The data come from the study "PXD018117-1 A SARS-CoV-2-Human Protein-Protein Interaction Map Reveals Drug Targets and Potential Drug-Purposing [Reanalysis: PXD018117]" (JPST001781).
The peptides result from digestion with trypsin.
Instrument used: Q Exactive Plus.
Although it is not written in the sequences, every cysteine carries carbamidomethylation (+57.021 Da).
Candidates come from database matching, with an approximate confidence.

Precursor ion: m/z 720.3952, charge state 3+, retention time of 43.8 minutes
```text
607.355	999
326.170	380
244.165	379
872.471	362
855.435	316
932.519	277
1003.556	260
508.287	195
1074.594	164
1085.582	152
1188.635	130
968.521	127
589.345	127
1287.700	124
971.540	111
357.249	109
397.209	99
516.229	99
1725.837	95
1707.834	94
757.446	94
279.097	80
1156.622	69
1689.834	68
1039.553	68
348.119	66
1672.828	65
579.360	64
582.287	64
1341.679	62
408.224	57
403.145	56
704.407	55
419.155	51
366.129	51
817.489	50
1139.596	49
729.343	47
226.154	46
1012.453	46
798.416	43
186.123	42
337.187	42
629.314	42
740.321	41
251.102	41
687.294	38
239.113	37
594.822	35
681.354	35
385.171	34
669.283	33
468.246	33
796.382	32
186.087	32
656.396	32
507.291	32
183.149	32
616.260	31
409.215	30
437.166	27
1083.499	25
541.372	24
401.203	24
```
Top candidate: HTGLVVPLDAANVDTDAIIPK (confidence 99%)
Modifications: none
Chemical formula: C96H159N25O31
Error: +0.2 ppm
Cleavages seen: 17 of 20
Observed mass: 2158.164 Da
Residues whose order the peaks leave open: H1-T2, G3-L4, P20-K21
Interpreted peaks:
```text
607.355	999 b6
326.170	380 internal-PLD
244.165	379 y2
872.471	362 y8
855.435	316 unassigned
932.519	277 b9
1003.556	260 b10
508.287	195 b5
1074.594	164 b11
1085.582	152 y10
1188.635	130 b12
968.521	127 unassigned
589.345	127 b6-H2O
1287.700	124 b13
971.540	111 y9
357.249	109 y3
397.209	99 internal-PLDA
516.229	99 unassigned
1725.837	95 unassigned
1707.834	94 unassigned
757.446	94 y7
279.097	80 unassigned
1156.622	69 y11
1689.834	68 b17
1039.553	68 unassigned
348.119	66 unassigned
1672.828	65 b17-NH3
579.360	64 a6
582.287	64 internal-PLDAAN
1341.679	62 unassigned
408.224	57 unassigned
403.145	56 internal-DTDA
704.407	55 b7
419.155	51 unassigned
366.129	51 unassigned
817.489	50 b8
1139.596	49 y11-NH3
729.343	47 unassigned
226.154	46 y2-H2O
1012.453	46 unassigned
798.416	43 unassigned
186.123	42 unassigned
337.187	42 unassigned
629.314	42 unassigned
740.321	41 unassigned
251.102	41 unassigned
687.294	38 unassigned
239.113	37 b2
594.822	35 b12^2+
681.354	35 unassigned
385.171	34 unassigned
669.283	33 unassigned
468.246	33 internal-PLDAA
796.382	32 unassigned
186.087	32 internal-AN
656.396	32 y6
507.291	32 unassigned
183.149	32 unassigned
616.260	31 unassigned
409.215	30 b4
437.166	27 unassigned
1083.499	25 unassigned
541.372	24 y5
401.203	24 internal-TDAI
```